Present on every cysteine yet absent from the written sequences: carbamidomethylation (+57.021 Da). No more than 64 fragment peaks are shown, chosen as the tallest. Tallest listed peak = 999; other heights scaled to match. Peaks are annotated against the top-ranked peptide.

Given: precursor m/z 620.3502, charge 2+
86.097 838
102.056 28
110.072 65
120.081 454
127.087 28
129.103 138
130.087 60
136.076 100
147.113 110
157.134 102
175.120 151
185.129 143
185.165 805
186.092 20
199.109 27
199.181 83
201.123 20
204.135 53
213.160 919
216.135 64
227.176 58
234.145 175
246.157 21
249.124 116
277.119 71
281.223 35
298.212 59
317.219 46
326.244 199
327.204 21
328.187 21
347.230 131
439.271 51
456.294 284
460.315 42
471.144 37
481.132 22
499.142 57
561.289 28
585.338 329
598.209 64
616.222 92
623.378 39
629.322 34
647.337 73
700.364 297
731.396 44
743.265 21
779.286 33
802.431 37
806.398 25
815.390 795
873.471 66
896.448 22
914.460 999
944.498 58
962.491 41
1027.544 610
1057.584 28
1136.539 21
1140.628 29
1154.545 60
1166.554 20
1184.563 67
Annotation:
175.120  y1
246.157  y2
456.294  y4
585.338  y5
700.364  y6
815.390  y7
914.460  y8
1027.544  y9
1140.628  y10
213.160  b2
326.244  b3
439.271  y4-NH3
896.448  y8-H2O
185.165  a2
157.134  int(LA-CO)
185.129  int(LA)
199.181  int(LI-CO)
227.176  int(LI)
328.187  int(IVD)
86.097  imm(L/I)
102.056  imm(E)
Proposed peptides:
* VLIVDDEPLAR	high
Chemical formula: C55H94N14O18; Calculated mass: 1238.6871 Da; Intensity explained: 71%; Bonds covered: 9 of 10; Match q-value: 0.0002; Neutral mass: 1238.686 Da; Order not shown by the fragments: P8-L9

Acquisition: The origin of the sample is Enterobacter cloacae. Sample details: strain: ATCC 23355; material: cell lysate; extract: streptavidin enrichment of click-labelled proteins. For digestion, trypsin was used. Measurements were performed with Q Exactive Plus as the instrument. The peak lists were processed by MaxQuant, which moves fragments of known charge to their 1+ m/z.